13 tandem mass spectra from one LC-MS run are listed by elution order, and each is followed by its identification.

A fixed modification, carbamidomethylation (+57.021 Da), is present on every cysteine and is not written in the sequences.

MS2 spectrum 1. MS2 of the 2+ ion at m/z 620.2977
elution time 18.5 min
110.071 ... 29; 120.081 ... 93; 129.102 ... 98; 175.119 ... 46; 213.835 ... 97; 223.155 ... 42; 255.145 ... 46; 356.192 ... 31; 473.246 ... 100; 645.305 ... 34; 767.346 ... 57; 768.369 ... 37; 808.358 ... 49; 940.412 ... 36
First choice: AGFRYGDNSPR
How sure: strong, 90%
Mods: none
Molecular formula: C53H78N18O17
Precursor error: +1.3 ppm
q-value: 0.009
Observed mass: 1238.581 Da
Fragment annotation:
473.246: y4
120.081: imm. F
767.346: b7
808.358: y7
175.119: y1
255.145: y2-NH3

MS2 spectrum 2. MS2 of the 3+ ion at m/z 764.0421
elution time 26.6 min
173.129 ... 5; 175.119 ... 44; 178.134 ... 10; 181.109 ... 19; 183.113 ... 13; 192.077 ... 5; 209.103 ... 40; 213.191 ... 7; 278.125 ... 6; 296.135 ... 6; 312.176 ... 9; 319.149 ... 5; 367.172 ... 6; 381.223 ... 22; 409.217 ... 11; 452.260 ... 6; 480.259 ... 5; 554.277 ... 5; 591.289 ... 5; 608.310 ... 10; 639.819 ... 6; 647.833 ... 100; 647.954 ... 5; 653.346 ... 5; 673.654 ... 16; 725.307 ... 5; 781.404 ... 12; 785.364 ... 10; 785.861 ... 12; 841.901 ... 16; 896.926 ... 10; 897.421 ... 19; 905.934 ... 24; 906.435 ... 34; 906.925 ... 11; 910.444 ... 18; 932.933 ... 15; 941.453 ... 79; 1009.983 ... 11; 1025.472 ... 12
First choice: LSAHAQICDLRDDQIQNHR
How sure: very strong, 99%
Mods: only the fixed ones
Molecular formula: C93H152N34O32S
Precursor error: +0.5 ppm
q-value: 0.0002
Observed mass: 2289.104 Da
Fragment annotation:
647.833: y10²⁺
941.453: y15²⁺
175.119: y1
209.103: int(AH)
906.435: y14²⁺ M+1
905.934: y14²⁺
381.223: a4
897.421: y14-NH3²⁺
181.109: int(AH-CO)
910.444: y7
841.901: y13²⁺
673.654: y16³⁺
932.933: y15-NH3²⁺
183.113: b2-H2O
1025.472: y8
785.861: y12²⁺ M+1
409.217: b4
1009.983: y16²⁺
608.310: b6
785.364: y12²⁺
896.926: y14-H2O²⁺
312.176: y2
278.125: int(SAH-H2O)
296.135: int(SAH)
367.172: int(SAHA)
452.260: a5
554.277: y4
591.289: y9²⁺
173.129: a2
480.259: b5

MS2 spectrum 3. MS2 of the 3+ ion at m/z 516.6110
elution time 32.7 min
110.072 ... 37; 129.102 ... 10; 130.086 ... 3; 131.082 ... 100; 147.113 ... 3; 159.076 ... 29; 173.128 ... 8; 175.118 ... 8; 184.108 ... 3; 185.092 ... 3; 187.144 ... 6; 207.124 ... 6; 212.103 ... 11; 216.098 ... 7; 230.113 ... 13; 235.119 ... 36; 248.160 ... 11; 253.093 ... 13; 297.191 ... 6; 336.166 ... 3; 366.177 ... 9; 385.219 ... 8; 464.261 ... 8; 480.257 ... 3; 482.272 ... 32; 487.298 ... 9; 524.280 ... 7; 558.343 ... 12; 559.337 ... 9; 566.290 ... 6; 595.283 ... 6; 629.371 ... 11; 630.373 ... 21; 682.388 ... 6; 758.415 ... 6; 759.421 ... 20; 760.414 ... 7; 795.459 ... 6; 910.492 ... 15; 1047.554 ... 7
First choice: SAGATIHDISLPHTK
How sure: very strong, 99%
Mods: none
Molecular formula: C67H110N20O22
Precursor error: +0.5 ppm
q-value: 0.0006
Observed mass: 1546.811 Da
Fragment annotation:
131.082: a2
110.072: imm. H
235.119: int(PH)
482.272: y4
159.076: b2
910.492: y8
230.113: int(GAT)
253.093: int(HD)
212.103: int(GAT-H2O)
248.160: y2
129.102: y1-H2O
366.177: int(IHD)
464.261: y4-H2O
385.219: y3
524.280: y9²⁺
216.098: b3
1047.554: y9
207.124: int(PH-CO)
682.388: y6
147.113: y1
336.166: int(PHT)
130.086: y1-NH3
184.108: y3-H2O²⁺

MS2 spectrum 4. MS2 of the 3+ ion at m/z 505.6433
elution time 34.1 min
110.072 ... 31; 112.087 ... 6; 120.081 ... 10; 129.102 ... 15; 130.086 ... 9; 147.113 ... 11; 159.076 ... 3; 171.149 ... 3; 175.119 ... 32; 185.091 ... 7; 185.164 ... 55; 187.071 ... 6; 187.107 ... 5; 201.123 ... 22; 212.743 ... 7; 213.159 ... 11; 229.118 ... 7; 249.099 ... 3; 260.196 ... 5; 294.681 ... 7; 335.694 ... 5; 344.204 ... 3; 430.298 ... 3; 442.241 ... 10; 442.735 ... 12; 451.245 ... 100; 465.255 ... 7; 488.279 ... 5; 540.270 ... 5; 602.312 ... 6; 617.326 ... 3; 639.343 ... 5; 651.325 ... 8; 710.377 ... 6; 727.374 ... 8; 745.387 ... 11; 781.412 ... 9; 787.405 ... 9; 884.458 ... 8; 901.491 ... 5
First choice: KAQHHLVSALGILK
How sure: strong, 90%
Mods: none
Molecular formula: C69H119N21O17
Precursor error: -0.8 ppm
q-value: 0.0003
Observed mass: 1513.908 Da
Fragment annotation:
451.245: b8²⁺
185.164: int(LV-CO)
110.072: imm. H
129.102: y1-H2O
442.735: b8-NH3²⁺
213.159: int(LV)
147.113: y1
442.241: b8-H2O²⁺
130.086: y1-NH3
884.458: b8-NH3
465.255: b4
602.312: b5
187.107: int(VS)
260.196: y2
901.491: b8
159.076: int(SA)
430.298: y4

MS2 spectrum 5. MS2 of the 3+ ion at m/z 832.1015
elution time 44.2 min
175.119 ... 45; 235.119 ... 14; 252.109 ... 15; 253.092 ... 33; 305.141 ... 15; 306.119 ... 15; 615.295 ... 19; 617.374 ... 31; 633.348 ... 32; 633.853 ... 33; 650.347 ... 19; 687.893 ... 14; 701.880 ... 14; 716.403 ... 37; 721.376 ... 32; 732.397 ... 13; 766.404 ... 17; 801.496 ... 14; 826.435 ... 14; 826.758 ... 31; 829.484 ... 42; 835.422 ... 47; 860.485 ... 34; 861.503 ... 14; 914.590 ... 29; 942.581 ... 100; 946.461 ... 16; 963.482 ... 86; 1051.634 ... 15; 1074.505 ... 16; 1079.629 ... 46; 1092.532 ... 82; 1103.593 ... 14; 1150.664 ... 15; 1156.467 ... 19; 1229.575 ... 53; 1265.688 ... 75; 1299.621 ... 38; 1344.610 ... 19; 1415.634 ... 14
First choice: ALDRIFILHADHEQNASTSTVR
How sure: very strong, 99%
Mods: none
Molecular formula: C107H172N34O35
Precursor error: +4.1 ppm
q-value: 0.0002
Observed mass: 2493.283 Da
Fragment annotation:
942.581: b8
963.482: y9
1092.532: y10
1265.688: b11
1229.575: y11
835.422: y8
1079.629: b9
175.119: y1
829.484: b7
716.403: b6
633.853: b11²⁺ M+1
253.092: int(DH)
633.348: b11²⁺
721.376: y7
1344.610: y12
615.295: y11²⁺
650.347: y6
766.404: b13²⁺
946.461: y9-NH3
1074.505: y10-H2O
1150.664: b10
1051.634: a9
701.880: b12²⁺
1415.634: y13
826.435: prec-NH3³⁺
801.496: a7

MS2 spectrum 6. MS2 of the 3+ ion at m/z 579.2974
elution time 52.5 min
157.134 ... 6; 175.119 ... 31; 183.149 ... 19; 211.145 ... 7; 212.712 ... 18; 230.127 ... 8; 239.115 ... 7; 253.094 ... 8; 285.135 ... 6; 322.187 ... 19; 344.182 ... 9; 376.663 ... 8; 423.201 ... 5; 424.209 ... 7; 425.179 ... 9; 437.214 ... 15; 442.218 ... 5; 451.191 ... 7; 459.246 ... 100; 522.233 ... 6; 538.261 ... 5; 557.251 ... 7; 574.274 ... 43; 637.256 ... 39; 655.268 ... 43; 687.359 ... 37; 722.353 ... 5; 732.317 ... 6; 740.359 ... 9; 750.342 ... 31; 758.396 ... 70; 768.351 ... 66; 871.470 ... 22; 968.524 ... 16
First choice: ETTHADLPLAIDHFR
How sure: very strong, 99%
Mods: none
Molecular formula: C77H118N22O24
Precursor error: +0.8 ppm
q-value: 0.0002
Observed mass: 1734.870 Da
Fragment annotation:
459.246: y3
758.396: y6
768.351: b7
574.274: y4
655.268: b6
637.256: b6-H2O
687.359: y5
750.342: b7-H2O
175.119: y1
183.149: int(LP-CO)
322.187: y2
968.524: y8
437.214: int(HADL)
344.182: y5²⁺
740.359: a7
425.179: int(THAD)
230.127: y3²⁺
253.094: int(DH)
557.251: y4-NH3
451.191: b4-H2O
211.145: int(LP)
239.115: int(TH)
285.135: int(HF)
522.233: b5-H2O
442.218: y3-NH3

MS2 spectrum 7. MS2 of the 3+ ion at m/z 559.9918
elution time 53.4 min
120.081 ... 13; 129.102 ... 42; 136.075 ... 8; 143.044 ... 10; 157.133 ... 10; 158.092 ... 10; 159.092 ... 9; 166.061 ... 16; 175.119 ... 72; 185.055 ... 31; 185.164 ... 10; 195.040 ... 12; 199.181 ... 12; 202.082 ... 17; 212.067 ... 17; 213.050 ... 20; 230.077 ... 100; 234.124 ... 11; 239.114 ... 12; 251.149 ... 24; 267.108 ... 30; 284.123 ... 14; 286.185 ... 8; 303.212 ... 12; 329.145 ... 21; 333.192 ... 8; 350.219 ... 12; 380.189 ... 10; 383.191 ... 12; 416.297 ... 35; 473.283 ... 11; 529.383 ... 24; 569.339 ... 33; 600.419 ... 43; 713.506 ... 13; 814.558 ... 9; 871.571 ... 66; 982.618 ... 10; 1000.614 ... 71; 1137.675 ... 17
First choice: DNVVIHEGTLAILKR
How sure: very strong, 99%
Mods: none
Molecular formula: C74H128N22O22
Precursor error: -2.3 ppm
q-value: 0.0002
Observed mass: 1676.954 Da
Fragment annotation:
230.077: b2
175.119: y1
1000.614: y9
871.571: y8
600.419: y5
416.297: y3
569.339: y10²⁺
267.108: int(HE)
251.149: int(IH)
529.383: y4
329.145: b3
213.050: b2-NH3
212.067: b2-H2O
1137.675: y10
202.082: a2
713.506: y6
303.212: y2
239.114: int(HE-CO)
350.219: int(VIH)
158.092: y1-NH3
380.189: int(IHE)
814.558: y7
286.185: y2-NH3

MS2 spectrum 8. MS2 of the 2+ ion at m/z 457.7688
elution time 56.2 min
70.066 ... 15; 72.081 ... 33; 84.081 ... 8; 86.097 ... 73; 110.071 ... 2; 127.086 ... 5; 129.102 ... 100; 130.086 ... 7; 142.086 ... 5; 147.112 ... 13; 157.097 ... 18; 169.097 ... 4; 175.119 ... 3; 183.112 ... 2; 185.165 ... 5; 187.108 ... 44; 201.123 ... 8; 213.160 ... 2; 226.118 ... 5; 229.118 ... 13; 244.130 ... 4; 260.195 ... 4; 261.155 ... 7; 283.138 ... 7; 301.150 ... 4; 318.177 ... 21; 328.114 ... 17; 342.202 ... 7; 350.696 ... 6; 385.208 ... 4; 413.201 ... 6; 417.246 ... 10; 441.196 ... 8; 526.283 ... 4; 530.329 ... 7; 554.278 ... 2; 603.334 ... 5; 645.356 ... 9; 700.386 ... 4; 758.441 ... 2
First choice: GVLDLVGNK
How sure: very strong, 99%
Mods: none
Molecular formula: C40H71N11O13
Precursor error: -0.3 ppm
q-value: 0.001
Observed mass: 913.523 Da
Fragment annotation:
129.102: a2
86.097: imm. L/I
72.081: imm. V
318.177: y3
157.097: b2
229.118: int(LD)
147.112: y1
417.246: y4
645.356: y6
84.081: imm. K-NH3
201.123: int(LD-CO)
342.202: int(LDL)
261.155: y2
530.329: y5
130.086: y1-NH3
185.165: int(VL-CO)
301.150: y3-NH3
385.208: b4
244.130: y2-NH3
758.441: y7
213.160: int(VL)

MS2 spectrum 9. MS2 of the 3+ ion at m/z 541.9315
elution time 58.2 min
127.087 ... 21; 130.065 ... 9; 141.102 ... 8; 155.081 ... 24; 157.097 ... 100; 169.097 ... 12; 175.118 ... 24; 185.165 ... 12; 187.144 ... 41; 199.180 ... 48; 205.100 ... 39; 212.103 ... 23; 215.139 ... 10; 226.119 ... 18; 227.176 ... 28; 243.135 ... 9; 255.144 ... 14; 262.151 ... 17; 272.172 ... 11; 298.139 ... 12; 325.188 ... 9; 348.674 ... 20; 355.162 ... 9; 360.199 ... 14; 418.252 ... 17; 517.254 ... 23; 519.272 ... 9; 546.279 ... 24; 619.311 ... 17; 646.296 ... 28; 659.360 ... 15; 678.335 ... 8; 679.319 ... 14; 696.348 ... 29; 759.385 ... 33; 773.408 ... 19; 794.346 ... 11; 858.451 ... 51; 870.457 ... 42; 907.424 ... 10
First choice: TMGPAELLDYDRSR
How sure: strong, 90%
Mods: none
Molecular formula: C68H110N20O24S
Precursor error: +0.3 ppm
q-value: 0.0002
Observed mass: 1622.773 Da
Fragment annotation:
205.100: a2
696.348: y5
175.118: y1
348.674: y5²⁺
226.119: int(GPA)
418.252: y3
619.311: y10²⁺
262.151: y2
679.319: y5-NH3
298.139: int(PAE)
794.346: y6-NH3
907.424: y7-NH3
519.272: y8²⁺
355.162: int(GPAE)
678.335: y5-H2O

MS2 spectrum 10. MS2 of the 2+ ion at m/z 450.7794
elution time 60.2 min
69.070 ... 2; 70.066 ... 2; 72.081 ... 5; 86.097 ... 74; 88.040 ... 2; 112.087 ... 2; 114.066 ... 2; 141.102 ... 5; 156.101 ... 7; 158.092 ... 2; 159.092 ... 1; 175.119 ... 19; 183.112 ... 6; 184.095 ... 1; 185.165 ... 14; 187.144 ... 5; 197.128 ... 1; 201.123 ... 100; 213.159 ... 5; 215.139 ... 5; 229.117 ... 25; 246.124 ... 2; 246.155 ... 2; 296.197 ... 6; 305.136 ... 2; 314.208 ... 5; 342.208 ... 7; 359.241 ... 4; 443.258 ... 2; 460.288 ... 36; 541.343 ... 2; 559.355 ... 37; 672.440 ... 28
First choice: DIIVTLAR
How sure: very strong, 99%
Mods: none
Molecular formula: C40H73N11O12
Precursor error: +0.3 ppm
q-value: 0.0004
Observed mass: 899.544 Da
Fragment annotation:
201.123: a2
86.097: imm. L/I
559.355: y5
460.288: y4
672.440: y6
229.117: b2
175.119: y1
185.165: int(IV-CO)
342.208: b3
187.144: int(TL-CO)
215.139: int(TL)
314.208: a3
213.159: int(IV)
72.081: imm. V
359.241: y3
246.155: y2
158.092: y1-NH3
112.087: imm. R-NH3
443.258: y4-NH3
88.040: a1
541.343: y5-H2O
197.128: int(TL-H2O)

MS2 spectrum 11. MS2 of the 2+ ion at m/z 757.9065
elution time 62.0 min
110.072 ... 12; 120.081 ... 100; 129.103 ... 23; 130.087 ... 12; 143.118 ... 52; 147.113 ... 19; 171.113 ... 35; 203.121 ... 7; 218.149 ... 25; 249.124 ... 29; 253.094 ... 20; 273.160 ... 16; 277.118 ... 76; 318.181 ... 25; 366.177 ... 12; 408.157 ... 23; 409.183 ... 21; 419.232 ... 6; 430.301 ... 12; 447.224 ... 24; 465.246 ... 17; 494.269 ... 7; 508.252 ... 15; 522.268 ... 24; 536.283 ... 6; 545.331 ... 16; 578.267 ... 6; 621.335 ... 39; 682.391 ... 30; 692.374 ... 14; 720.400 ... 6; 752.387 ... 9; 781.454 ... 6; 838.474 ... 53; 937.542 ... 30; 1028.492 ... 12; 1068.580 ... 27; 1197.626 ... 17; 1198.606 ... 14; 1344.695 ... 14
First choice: AVFEMVGVHDIVAK
How sure: very strong, 99%
Mods: none
Molecular formula: C69H111N17O19S
Precursor error: +1.4 ppm
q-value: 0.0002
Observed mass: 1513.798 Da
Fragment annotation:
120.081: imm. F
277.118: int(FE)
838.474: y8
143.118: a2
171.113: b2
937.542: y9
682.391: y6
249.124: int(FE-CO)
1068.580: y10
218.149: y2
318.181: b3
447.224: b4
129.103: y1-H2O
408.157: int(FEM)
409.183: int(GVHD)
253.094: int(HD)
147.113: y1
465.246: int(VHDI)
1197.626: y11
545.331: y5
1198.606: b11
1344.695: y12
366.177: int(HDI)
110.072: imm. H
130.087: y1-NH3
430.301: y4
419.232: a4
578.267: b5
781.454: y7

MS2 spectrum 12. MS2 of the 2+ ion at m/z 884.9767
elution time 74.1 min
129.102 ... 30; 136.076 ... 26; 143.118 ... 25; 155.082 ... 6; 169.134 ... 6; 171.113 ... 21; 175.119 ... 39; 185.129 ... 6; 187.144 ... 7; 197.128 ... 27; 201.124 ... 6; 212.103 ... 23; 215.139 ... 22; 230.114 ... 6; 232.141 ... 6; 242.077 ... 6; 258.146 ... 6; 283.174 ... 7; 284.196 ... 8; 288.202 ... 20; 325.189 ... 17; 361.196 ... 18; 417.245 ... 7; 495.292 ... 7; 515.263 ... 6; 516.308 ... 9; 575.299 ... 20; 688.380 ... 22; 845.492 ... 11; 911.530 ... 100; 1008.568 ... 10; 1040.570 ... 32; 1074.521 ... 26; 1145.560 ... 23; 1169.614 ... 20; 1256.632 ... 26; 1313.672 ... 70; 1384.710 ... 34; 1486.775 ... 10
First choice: GILTAGSEEPNALVELR
How sure: very strong, 99%
Mods: none
Molecular formula: C76H129N21O27
Precursor error: +1.2 ppm
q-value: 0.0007
Observed mass: 1767.939 Da
Fragment annotation:
911.530: y8
1313.672: y12
175.119: y1
1384.710: y13
1040.570: y9
197.128: int(LT-H2O)
143.118: a2
212.103: int(PN)
215.139: int(LT)
171.113: b2
1169.614: y10
288.202: y2
516.308: y4
284.196: b3
417.245: y3
495.292: b6-H2O
187.144: int(LT-CO)
185.129: int(AL)
230.114: int(TAG)

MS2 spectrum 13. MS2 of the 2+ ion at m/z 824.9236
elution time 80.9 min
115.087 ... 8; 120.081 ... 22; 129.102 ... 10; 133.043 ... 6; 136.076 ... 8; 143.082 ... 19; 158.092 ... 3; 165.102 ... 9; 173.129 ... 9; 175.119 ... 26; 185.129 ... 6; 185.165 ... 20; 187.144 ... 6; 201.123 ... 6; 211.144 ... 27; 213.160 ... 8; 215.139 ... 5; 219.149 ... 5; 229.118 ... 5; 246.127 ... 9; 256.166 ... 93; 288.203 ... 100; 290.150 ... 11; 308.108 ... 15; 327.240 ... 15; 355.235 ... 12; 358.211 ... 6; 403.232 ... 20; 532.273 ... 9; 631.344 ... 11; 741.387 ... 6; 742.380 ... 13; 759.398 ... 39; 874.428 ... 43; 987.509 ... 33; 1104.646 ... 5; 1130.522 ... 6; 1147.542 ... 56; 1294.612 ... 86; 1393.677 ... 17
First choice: AALVFCIDQVEDLR
How sure: very strong, 99%
Mods: only the fixed ones
Molecular formula: C72H117N19O23S
Precursor error: +2.2 ppm
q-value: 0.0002
Observed mass: 1647.833 Da
Fragment annotation:
288.203: y2
256.166: b3
1294.612: y10
1147.542: y9
874.428: y7
759.398: y6
987.509: y8
175.119: y1
120.081: imm. F
185.165: int(LV-CO)
403.232: y3
143.082: b2
1393.677: y11
308.108: int(FC)
327.240: a4
742.380: y6-NH3
355.235: b4
631.344: y5
532.273: y4
115.087: a2
213.160: int(LV)
201.123: int(ID-CO)
1130.522: y9-NH3
741.387: y6-H2O
133.043: imm. C(cam)
185.129: int(AL)
229.118: int(ID)
158.092: y1-NH3

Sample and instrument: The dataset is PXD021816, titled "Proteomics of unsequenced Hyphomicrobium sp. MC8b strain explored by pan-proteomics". The sample was obtained from Hyphomicrobium sp. MC8b. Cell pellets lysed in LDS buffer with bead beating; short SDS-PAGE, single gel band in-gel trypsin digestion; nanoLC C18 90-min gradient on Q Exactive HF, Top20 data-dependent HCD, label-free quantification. Conditions of this sample: strain: MC8b; material: cells; medium: mineral minimal medium; time: exponential phase; genome: PRJEB40967. Peptides were generated by digestion with trypsin. Instrument = Q Exactive HF.